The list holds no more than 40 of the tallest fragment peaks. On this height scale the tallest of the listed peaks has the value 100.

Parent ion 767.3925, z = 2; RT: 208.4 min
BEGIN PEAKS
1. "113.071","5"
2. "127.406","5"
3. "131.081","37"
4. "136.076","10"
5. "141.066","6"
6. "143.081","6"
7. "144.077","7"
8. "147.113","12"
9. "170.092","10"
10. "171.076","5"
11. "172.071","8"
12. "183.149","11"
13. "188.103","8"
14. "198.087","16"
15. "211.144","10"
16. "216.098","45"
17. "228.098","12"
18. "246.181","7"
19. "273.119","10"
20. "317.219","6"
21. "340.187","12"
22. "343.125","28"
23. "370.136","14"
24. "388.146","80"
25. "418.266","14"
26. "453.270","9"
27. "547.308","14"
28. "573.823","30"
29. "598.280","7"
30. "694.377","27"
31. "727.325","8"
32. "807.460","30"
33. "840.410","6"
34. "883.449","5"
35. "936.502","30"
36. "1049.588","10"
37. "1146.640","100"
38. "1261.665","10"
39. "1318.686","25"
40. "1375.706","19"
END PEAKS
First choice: (+57.02)-TGGDPLELFETAVK
Match probability: 0.80
Assignments: y10 (1146.64), b4 (388.15), b2 (216.10), a1 (131.08), y10++ (573.82), y7 (807.46), y8 (936.50), y6 (694.38), y12 (1318.69), y13 (1375.71), b2-H2O (198.09), y4 (418.27), y5 (547.31), b4-H2O (370.14), int PLE (340.19), y1 (147.11), int PL-CO (183.15), y9 (1049.59), b3 (273.12), y11 (1261.67), int PL (211.14), int PLEL (453.27), a2 (188.10), b7 (727.33), b6 (598.28), y2 (246.18), y3 (317.22), b8 (840.41)

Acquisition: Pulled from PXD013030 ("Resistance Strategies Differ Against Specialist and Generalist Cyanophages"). The peptides result from digestion with trypsin. Fragmentation: HCD; instrument: Q Exactive.